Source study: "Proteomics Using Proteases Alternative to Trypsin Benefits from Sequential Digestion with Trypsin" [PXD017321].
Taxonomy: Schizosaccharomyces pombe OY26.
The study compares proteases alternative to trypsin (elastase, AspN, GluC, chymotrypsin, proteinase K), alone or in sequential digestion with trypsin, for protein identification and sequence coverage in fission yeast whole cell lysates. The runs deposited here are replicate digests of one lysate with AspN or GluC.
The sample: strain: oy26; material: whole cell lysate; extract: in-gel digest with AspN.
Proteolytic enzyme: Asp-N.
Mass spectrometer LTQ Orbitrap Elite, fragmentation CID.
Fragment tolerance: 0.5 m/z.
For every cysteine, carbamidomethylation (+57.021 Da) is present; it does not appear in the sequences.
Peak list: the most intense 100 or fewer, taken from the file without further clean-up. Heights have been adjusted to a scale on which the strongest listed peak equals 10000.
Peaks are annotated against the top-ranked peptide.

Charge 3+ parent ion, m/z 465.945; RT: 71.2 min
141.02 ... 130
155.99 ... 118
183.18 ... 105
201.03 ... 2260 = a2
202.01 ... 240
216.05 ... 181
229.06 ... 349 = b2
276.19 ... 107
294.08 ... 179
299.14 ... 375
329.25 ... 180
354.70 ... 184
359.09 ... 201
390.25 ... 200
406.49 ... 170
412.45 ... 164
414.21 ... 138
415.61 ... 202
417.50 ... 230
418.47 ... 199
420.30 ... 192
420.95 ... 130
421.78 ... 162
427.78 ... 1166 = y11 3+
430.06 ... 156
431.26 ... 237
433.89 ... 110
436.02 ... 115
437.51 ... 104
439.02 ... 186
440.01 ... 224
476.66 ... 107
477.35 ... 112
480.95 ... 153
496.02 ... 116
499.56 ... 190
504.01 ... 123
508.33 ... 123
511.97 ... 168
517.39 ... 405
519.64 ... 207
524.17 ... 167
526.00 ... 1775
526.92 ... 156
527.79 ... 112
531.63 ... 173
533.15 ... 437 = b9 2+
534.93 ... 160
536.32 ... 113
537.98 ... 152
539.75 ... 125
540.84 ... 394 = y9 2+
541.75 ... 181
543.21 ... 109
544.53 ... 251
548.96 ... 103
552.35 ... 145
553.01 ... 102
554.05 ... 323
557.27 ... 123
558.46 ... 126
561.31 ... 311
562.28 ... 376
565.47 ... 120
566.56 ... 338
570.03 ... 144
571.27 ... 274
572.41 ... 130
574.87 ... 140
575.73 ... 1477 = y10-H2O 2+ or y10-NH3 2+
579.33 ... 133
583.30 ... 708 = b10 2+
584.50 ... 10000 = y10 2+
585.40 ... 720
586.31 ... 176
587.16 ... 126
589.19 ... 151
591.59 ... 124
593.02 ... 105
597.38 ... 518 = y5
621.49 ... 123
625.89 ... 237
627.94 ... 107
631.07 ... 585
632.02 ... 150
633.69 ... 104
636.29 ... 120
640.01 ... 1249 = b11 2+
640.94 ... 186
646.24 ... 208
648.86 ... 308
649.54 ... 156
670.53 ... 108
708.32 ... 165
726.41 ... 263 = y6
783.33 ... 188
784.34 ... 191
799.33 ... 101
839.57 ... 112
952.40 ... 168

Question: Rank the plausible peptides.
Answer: DISKLIEHKTLV
Match probability: 99%

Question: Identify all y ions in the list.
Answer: y5, y6, y9, y10 and y11.

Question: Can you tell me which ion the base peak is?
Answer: The annotation at m/z 584.50 is y10 2+, which stands for the last 10 residues (SKLIEHKTLV), charge 2+.

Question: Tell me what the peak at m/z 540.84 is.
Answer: That's y9 2+ at m/z 540.84, in other words the last 9 residues (KLIEHKTLV), charge 2+.

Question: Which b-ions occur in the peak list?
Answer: b2, b9, b10 and b11.